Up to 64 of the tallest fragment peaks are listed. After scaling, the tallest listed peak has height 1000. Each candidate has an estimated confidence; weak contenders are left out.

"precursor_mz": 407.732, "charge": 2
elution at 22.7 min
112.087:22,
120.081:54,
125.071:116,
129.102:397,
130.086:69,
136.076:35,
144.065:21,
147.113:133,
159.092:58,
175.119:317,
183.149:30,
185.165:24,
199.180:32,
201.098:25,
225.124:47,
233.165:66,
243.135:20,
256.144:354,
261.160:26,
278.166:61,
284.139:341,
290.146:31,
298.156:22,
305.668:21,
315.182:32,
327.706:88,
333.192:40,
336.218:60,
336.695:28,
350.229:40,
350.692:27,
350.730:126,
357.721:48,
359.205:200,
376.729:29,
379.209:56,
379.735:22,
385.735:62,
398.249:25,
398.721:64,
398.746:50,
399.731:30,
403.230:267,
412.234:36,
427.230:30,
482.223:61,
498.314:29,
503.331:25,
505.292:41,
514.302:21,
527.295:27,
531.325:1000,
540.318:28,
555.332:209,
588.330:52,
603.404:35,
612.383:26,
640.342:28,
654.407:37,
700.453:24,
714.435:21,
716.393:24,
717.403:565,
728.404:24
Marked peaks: {"imm R-NH3": 112.087, "imm W": 159.092, "y1": 175.119, "a2": 256.144, "b2": 284.139, "y2": 290.146, "internal WK": 315.182, "y5-NH3++": 350.692, "y5++": 359.205, "y3": 403.230, "b3": 412.234, "y4-NH3": 514.302, "y4": 531.325, "b5": 640.342, "y5": 717.403}
Matches:
- PWKLDR [highly likely, 95%]
Chemical formula: C38H59N11O9 | Neutral mass: 813.449 Da | Order not shown by the fragments: none

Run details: The experiment used HCD for fragmentation. These are synthetic peptides, not a digest.